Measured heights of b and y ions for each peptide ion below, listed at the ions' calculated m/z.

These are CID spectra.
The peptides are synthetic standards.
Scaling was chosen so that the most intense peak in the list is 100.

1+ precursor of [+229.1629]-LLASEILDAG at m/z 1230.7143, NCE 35
pk 456.338 8.6 = b2
pk 488.271 2.5 = y5
pk 527.375 12.3 = b3
pk 614.407 18.5 = b4
pk 743.450 44.4 = b5
pk 856.534 51.9 = b6
pk 969.618 37.0 = b7
pk 1084.645 100.0 = b8
pk 1155.682 55.6 = b9

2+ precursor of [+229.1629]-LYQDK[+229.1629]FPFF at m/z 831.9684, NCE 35
pk 313.155 3.0 = y2
pk 343.254 8.0 = b1
pk 410.207 2.0 = y3
pk 457.771 1.0 = y5 2+
pk 506.318 5.0 = b2
pk 515.284 1.0 = y6 2+
pk 553.834 28.0 = b5 2+
pk 557.276 4.0 = y4
pk 579.313 15.0 = y7 2+
pk 627.368 40.0 = b6 2+
pk 634.376 5.0 = b3
pk 660.845 3.0 = y8 2+
pk 675.895 7.0 = b7 2+
pk 749.403 100.0 = b4
pk 914.534 33.0 = y5
pk 1029.561 4.0 = y6
pk 1106.661 5.0 = b5
pk 1157.619 4.0 = y7
pk 1253.729 12.0 = b6
pk 1320.683 10.0 = y8

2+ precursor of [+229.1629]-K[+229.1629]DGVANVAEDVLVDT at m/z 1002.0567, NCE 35
pk 447.245 1.0 = y4
pk 546.313 1.0 = y5
pk 571.850 3.0 = b7 2+
pk 587.428 3.0 = b1
pk 607.369 8.0 = b8 2+
pk 671.890 15.0 = b9 2+
pk 702.455 20.0 = b2
pk 729.404 94.0 = b10 2+
pk 759.477 1.0 = b3
pk 778.938 87.0 = b11 2+
pk 835.480 100.0 = b12 2+
pk 858.545 4.0 = b4
pk 861.420 2.0 = y8
pk 885.014 65.0 = b13 2+
pk 929.582 4.0 = b5
pk 942.528 100.0 = b14 2+
pk 960.488 2.0 = y9
pk 1043.625 3.0 = b6
pk 1142.693 5.0 = b7
pk 1213.730 2.0 = b8
pk 1301.658 2.0 = y13
pk 1342.773 2.0 = b9
pk 1457.800 2.0 = b10
pk 1556.868 3.0 = b11

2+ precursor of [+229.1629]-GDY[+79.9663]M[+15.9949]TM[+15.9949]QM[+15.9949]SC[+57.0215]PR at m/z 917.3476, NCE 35
pk 272.172 18.0 = y2
pk 287.192 6.0 = b1
pk 397.668 3.0 = y6 2+
pk 402.219 100.0 = b2
pk 432.202 22.0 = y3
pk 519.234 32.0 = y4
pk 521.709 4.0 = y8 2+
pk 595.227 4.0 = y9 2+
pk 645.248 7.0 = b3
pk 666.270 16.0 = y5
pk 716.742 5.0 = y10 2+
pk 774.255 2.0 = y11 2+
pk 792.284 16.0 = b4
pk 794.328 26.0 = y6
pk 893.331 25.0 = b5
pk 941.364 16.0 = y7
pk 1040.367 6.0 = b6
pk 1042.411 9.0 = y8
pk 1168.425 18.0 = b7
pk 1189.447 4.0 = y9
pk 1315.461 12.0 = b8
pk 1402.493 6.0 = b9
pk 1432.477 49.0 = y10
pk 1547.503 5.0 = y11
pk 1562.523 11.0 = b10
pk 1659.576 6.0 = b11

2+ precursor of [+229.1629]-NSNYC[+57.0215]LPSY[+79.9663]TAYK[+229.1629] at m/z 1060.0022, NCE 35
pk 344.213 4.0 = b1
pk 376.276 61.0 = y1
pk 431.245 2.0 = b2
pk 539.339 12.0 = y2
pk 545.288 8.0 = b3
pk 610.376 6.0 = y3
pk 706.330 2.0 = y9 2+
pk 708.351 13.0 = b4
pk 711.424 6.0 = y4
pk 787.862 1.0 = y10 2+
pk 868.382 31.0 = b5
pk 888.399 4.0 = y12 2+
pk 954.453 8.0 = y5
pk 981.466 63.0 = b6
pk 1041.486 100.0 = y6
pk 1078.519 2.0 = b7
pk 1138.538 54.0 = y7
pk 1165.551 4.0 = b8
pk 1251.622 16.0 = y8
pk 1408.581 2.0 = b9
pk 1411.653 3.0 = y9
pk 1509.628 2.0 = b10
pk 1574.716 6.0 = y10
pk 1580.665 3.0 = b11
pk 1688.759 3.0 = y11
pk 1743.729 7.0 = b12
pk 1775.791 4.0 = y12

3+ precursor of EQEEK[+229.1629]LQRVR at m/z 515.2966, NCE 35
pk 175.119 30.2 = y1
pk 215.648 3.8 = y3 2+
pk 258.108 5.7 = b2
pk 274.187 9.4 = y2
pk 279.677 3.8 = y4 2+
pk 336.219 7.5 = y5 2+
pk 387.151 100.0 = b3
pk 430.288 67.9 = y3
pk 437.229 17.0 = b5 2+
pk 557.801 3.8 = b7 2+
pk 558.347 5.7 = y4
pk 579.369 17.0 = y7 2+
pk 635.851 77.3 = b8 2+
pk 643.891 45.3 = y8 2+
pk 671.431 30.2 = y5
pk 685.385 75.4 = b9 2+
pk 707.920 1.9 = y9 2+
pk 873.452 1.9 = b5
pk 986.536 1.9 = b6